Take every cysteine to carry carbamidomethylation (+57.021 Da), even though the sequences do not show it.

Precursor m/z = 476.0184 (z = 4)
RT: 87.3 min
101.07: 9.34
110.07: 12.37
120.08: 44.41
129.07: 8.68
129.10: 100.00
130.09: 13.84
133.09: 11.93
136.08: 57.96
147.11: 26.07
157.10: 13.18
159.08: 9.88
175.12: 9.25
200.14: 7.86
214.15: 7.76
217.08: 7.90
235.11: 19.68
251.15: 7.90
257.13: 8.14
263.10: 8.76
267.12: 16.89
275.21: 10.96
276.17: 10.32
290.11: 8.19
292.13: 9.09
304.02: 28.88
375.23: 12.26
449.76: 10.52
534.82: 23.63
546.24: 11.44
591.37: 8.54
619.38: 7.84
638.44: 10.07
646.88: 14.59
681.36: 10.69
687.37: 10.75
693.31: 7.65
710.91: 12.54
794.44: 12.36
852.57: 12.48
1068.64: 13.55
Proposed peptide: GVGSYQQISETLHLIKK
Match probability: 0.90
Alternatives: nothing close
Modified residues: none
Molecular formula: C85H141N23O26
Precursor error: +1.4 ppm
Source protein: Lipoprotein (HCBAA847_0715, A0AAI8MLV0)
Position in protein: 97-113
Order not fixed by the main ion series: G1-V2, G3-Q7, S9-E10, T11-L12, H13-I15
Fragment ions: 101.07 Imm-Q; 110.07 Imm-H; 129.10 a2; 130.09 y1-NH3; 136.08 Imm-Y; 147.11 y1; 157.10 b2; 217.08 int SE; 251.15 int LH; 257.13 int QQ; 275.21 y2; 292.13 int YQ; 534.82 y9(2+); 591.37 y10(2+); 638.44 y5; 646.88 y11-NH3(2+); 710.91 y12-NH3(2+); 852.57 y7; 1068.64 y9

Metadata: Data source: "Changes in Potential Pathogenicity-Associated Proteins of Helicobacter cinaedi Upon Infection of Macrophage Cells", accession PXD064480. Sample source (organism): Helicobacter cinaedi CCUG 18818 = ATCC BAA-847. The sample: strain: ATCC BAA-847. The protease used was trypsin. Which instrument? Q Exactive HF.